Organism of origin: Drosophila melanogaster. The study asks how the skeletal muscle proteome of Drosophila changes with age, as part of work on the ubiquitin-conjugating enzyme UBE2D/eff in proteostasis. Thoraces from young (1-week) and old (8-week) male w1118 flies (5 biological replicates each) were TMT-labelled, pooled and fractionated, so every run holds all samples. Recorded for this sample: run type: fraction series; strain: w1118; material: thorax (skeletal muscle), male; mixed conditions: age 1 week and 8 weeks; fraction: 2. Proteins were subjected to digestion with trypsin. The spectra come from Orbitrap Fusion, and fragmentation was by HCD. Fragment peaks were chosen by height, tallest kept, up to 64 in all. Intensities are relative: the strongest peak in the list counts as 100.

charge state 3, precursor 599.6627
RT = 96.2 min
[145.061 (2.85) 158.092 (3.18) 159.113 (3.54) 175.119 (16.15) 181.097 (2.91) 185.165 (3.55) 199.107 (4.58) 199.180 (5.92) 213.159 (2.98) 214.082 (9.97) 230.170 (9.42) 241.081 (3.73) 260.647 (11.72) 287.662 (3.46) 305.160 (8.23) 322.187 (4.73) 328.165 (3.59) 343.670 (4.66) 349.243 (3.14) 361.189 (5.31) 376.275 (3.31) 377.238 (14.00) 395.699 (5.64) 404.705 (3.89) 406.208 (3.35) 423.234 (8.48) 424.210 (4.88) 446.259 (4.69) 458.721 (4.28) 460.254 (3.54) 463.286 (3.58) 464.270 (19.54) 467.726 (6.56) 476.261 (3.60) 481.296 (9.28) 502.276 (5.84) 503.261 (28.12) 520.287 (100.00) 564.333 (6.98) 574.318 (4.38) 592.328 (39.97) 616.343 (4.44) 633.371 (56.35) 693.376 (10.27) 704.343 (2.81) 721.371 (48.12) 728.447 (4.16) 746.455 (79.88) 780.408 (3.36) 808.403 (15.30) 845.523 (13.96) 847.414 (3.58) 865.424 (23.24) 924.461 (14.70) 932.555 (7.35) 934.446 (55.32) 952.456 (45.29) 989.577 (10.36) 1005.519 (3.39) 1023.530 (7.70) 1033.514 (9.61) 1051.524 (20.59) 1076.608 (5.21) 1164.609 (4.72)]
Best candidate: (+229.16)-FSQESGSVILPTFR (0.99)
PTMs: a TMT 6/10/11-plex tag on the N-terminus
Chemical formula: C79[13C]4H130N19[15N]O24
Theoretical neutral mass: 1795.9671 Da
Explained intensity: 89%
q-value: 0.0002
From protein: Fasciclin-1 (Fas1, P10674)
Residues: 559-572
Species: Drosophila melanogaster
Order taken from the database: none
Fragment annotation:
y4	520.287
y6	746.455
y5	633.371
b7-H2O	934.446
b4	721.371
b7	952.456
b3	592.328
y4-NH3	503.261
b6	865.424
b8	1051.524
b2	464.270
y1	175.119
b5	808.403
a7	924.461
b1	377.238
y7	845.523
y4^2	260.647
y9	989.577
a4	693.376
b8-H2O	1033.514
tag ion	230.170
y3	423.234
y2-NH3	305.160
a8	1023.530
y8	932.555
a3	564.333
y4-H2O	502.276
y10	1076.608
y2	322.187
b9	1164.609
b2-H2O	446.259
int. PT	199.107
y5-NH3	616.343
b3-H2O	574.318
y6-H2O	728.447
b6-H2O	847.414
int. VI-CO	185.165
a5	780.408
y3-NH3	406.208
y1-NH3	158.092
a1	349.243
int. VI	213.159
int. PT-H2O	181.097
int. SG	145.061
b4-NH3	704.343